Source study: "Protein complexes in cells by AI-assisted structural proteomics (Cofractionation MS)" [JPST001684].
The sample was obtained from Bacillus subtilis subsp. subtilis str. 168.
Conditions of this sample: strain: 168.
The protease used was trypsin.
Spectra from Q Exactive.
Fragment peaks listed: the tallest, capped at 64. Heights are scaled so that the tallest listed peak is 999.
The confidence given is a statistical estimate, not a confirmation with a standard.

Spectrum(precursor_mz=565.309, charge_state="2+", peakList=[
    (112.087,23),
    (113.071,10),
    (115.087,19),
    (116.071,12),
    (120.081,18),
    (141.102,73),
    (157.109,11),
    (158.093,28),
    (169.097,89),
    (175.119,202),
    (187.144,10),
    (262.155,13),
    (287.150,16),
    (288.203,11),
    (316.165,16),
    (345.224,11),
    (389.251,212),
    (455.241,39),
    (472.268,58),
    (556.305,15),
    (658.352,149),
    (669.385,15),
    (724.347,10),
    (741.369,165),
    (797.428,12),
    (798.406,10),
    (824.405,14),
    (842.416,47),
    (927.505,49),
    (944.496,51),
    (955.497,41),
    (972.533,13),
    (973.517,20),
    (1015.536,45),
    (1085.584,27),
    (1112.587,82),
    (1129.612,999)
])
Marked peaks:
m/z 1129.61: prec
m/z 389.25: y3
m/z 175.12: y1
m/z 741.37: b7
m/z 658.35: y6
m/z 169.10: b2
m/z 141.10: a2
m/z 472.27: b4
m/z 944.50: y8-NH3
m/z 927.51: a9
m/z 842.42: b8
m/z 1015.54: y9-NH3
m/z 955.50: b9
m/z 455.24: b4-NH3
m/z 158.09: y1-NH3
m/z 112.09: imm. R-NH3
m/z 120.08: imm. F
m/z 316.17: b3
m/z 556.31: prec-H2O^2
m/z 824.41: b8-H2O
m/z 797.43: y7-NH3
m/z 157.11: y1-H2O
m/z 288.20: y2
m/z 724.35: b7-NH3
Possible identities:
- PAFRPGDTLR: 99%
Molecular formula: C50H80N16O14
Backbone bonds with an ion: 6 of 9
Measured neutral mass: 1128.603 Da
Peptide ends: one end was not made by the enzyme
Order not fixed by the main ion series: P1-A2, P5-D7